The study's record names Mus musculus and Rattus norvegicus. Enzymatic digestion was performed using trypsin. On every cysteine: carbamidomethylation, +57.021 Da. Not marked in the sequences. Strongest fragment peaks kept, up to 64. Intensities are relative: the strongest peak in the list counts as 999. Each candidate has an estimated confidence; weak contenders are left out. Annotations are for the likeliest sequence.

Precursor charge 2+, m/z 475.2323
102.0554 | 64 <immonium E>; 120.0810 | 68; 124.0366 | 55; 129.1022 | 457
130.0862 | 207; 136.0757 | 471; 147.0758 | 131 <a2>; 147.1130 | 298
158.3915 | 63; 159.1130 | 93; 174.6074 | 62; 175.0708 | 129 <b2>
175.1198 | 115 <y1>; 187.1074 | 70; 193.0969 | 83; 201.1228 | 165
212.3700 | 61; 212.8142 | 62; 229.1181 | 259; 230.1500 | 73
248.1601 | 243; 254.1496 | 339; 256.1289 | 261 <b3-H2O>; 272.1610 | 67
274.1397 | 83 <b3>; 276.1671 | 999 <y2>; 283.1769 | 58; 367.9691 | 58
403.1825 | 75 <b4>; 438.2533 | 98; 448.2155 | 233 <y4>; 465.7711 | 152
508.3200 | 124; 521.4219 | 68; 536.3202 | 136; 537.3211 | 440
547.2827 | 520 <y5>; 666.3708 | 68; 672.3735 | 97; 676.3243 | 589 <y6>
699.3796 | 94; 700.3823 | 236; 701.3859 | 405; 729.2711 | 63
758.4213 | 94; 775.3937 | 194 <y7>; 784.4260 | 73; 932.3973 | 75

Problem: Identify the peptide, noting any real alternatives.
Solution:
1. SSVEVGDTR [confident, 99%]

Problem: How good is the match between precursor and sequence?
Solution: Taking 475.2329 as the calculated m/z, the error equals -1.3 ppm.

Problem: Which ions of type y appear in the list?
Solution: y1, y2, y4, y5, y6 and y7.

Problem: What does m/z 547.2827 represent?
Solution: m/z 547.2827: y5, the last 5 residues (VGDTR), charge 1+.

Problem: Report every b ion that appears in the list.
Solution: b2, b3 and b4.